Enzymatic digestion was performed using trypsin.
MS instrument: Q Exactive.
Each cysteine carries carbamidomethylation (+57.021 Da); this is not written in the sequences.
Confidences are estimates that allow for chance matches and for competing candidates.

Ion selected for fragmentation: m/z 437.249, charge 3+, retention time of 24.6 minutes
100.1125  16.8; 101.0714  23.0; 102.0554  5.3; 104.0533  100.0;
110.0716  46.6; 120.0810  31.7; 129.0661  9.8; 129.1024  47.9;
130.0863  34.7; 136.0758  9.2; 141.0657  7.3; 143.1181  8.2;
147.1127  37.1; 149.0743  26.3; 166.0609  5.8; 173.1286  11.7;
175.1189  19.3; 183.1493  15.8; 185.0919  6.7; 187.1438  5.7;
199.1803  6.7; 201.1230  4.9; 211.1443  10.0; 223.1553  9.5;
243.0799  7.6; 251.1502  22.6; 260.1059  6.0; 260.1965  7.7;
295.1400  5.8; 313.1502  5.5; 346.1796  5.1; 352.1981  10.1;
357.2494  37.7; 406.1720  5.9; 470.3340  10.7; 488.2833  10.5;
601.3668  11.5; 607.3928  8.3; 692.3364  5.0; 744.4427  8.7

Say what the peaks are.
147.1127 [y1 +K]; 260.1965 [y2 +L]; 357.2494 [y3 +P]; 470.3340 [y4 +L]; 607.3928 [y5 +H]; 260.1059 [b2 +MQ]; 129.1024 [y1-H2O]; 130.0863 [y1-NH3]; 243.0799 [b2-NH3]; 129.0661 [internal GA]; 183.1493 [internal LP-CO]; 211.1443 [internal LP]; 223.1553 [internal IH-CO]; 251.1502 [internal IH]; 352.1981 [internal TIH]; 101.0714 [imm(Q)]; 104.0533 [imm(M)]; 110.0716 [imm(H)]

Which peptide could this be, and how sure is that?
MQGATTIHLPLK
ID confidence: 0.99

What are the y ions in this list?
y1, y2, y3, y4 and y5.

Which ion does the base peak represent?
The identity of the m/z 104.0533 peak is imm(M): the immonium ion of methionine.

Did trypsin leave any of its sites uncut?
No, none.

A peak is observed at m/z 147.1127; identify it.
m/z 147.1127 is labelled y1, which refers to the last residue (K), charge 1+.